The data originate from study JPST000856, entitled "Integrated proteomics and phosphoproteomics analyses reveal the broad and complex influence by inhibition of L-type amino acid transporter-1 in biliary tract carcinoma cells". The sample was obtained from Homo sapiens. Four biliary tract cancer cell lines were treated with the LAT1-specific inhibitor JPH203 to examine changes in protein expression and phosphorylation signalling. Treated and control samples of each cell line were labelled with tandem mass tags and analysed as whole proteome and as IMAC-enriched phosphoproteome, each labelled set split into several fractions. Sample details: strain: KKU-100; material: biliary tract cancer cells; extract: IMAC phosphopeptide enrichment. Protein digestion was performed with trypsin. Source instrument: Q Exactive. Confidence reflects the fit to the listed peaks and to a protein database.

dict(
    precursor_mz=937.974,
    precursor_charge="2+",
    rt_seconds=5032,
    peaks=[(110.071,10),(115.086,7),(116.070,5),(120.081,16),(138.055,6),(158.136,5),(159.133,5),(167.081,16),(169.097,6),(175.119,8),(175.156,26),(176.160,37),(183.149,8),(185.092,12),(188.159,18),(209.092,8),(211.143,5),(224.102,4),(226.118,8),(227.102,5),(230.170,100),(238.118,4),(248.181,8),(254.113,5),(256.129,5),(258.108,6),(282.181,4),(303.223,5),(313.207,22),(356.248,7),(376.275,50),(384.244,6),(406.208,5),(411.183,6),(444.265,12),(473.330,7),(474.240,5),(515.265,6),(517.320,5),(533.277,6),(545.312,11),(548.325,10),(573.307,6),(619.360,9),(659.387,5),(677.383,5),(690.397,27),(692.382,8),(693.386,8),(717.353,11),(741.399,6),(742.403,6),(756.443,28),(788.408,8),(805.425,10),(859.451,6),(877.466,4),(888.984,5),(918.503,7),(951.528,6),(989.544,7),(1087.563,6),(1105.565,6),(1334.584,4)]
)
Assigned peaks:
* 230.170 = tag ion
* 376.275 = y1
* 690.397 = y5
* 120.081 = imm F
* 805.425 = y6
* 548.325 = y3
* 619.360 = y4
* 788.408 = b5-H3PO4
* 918.503 = y7
* 989.544 = y8
* 1087.563 = b8-H3PO4
* 411.183 = b1
* 859.451 = b6-H3PO4
* 258.108 = int. DAA
* 384.244 = b2-H3PO4
* 888.984 = prec-H3PO4²⁺
Possible sequences:
#1 (tmt)-T(ph)AFQEALDAAGDK(tmt) (fairly confident, 90%)
Theoretical neutral mass: 1873.9229 Da
Share of listed intensity explained: 40%
Bond coverage: 8 of 12
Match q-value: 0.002
From protein: Thioredoxin (TXN, P10599)
Residues: 9-21
Organism: Homo sapiens
Precursor neutral mass: 1873.933 Da
Residues the ladder does not order: A2-E5, G11-D12